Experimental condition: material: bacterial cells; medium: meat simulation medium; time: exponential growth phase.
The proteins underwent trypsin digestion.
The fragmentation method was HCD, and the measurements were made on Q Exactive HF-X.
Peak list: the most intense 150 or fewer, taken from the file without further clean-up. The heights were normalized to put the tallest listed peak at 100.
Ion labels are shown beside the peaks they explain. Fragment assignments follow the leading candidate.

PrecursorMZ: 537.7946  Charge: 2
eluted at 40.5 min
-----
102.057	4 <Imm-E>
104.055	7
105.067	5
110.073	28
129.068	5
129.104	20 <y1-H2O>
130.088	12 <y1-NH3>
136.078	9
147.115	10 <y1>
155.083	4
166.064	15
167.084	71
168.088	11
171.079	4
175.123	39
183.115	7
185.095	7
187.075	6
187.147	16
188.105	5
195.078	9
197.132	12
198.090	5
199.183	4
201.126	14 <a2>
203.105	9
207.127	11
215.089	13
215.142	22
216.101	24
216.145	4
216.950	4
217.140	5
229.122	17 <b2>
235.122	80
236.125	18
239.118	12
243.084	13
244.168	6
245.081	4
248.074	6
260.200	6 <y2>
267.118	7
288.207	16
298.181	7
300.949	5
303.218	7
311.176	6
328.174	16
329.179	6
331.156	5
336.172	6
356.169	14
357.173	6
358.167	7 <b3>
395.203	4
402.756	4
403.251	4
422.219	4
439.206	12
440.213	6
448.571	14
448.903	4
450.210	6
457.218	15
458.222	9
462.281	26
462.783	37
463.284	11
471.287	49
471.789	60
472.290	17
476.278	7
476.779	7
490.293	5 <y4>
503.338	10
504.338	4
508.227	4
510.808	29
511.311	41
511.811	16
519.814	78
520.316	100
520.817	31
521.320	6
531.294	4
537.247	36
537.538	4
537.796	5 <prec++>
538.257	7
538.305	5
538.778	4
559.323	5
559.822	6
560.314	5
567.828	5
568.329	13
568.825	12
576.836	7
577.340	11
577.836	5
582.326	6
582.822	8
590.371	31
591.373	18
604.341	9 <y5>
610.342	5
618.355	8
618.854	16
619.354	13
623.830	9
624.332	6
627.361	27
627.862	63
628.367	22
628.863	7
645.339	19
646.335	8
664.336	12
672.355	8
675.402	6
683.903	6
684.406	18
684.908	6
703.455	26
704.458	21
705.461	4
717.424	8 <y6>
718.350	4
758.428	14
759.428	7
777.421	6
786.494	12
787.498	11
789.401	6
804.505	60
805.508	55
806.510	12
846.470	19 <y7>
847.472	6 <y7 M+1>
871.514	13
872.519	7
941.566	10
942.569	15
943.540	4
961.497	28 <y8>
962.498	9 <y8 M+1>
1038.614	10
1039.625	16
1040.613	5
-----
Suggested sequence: IDELNTELK [90%]
Modifications: none
Chemical formula: C46H79N11O18
Precursor error: +13.2 ppm
Explained intensity: 8%
Backbone bonds with an ion: 7 of 8
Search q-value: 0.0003
From protein: Serine acetyltransferase (cysE, A0A1D2KCX0)
Protein positions: 188-196
Species: Brochothrix thermosphacta
Measured neutral mass: 1073.575 Da
Order not shown by the fragments: T6-E7